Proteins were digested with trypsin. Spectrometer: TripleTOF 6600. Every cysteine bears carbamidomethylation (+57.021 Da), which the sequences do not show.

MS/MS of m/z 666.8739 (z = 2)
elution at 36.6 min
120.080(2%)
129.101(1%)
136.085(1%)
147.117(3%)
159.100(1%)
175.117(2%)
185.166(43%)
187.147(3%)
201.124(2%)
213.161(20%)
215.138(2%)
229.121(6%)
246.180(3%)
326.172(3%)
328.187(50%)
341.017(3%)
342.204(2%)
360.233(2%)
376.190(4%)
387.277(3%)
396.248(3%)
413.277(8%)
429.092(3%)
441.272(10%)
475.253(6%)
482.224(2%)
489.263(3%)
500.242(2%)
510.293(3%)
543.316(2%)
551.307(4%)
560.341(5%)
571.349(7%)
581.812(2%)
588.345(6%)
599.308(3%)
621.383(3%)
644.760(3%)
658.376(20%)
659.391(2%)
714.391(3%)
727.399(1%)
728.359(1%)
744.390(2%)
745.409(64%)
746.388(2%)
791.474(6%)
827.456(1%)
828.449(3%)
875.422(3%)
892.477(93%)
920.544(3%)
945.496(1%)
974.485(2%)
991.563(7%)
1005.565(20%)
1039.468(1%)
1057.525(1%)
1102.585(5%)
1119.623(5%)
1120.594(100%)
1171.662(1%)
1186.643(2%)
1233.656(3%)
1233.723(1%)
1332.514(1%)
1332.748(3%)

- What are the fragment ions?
  y2 246.180; y5 571.349; y6 658.376; y7 745.409; y8 892.477; y9 1005.565; y10 1120.594; y11 1233.656; b2 213.161; b3 328.187; b4 441.272; b5 588.345; b11 1186.643; y7-H2O 727.399; y10-H2O 1102.585; b7-H2O 744.390; a2 185.166; a4 413.277; p 1332.748; internal ID-CO 201.124; internal ID 229.121; internal PEV 326.172; internal IDL 342.204; internal DLF 376.190; Imm-F 120.080

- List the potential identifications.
  VIDLFSSPEVVK
Assignment confidence: 99%

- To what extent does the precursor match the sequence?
  That is an error of -0.3 ppm, since the calculated m/z is 666.8741.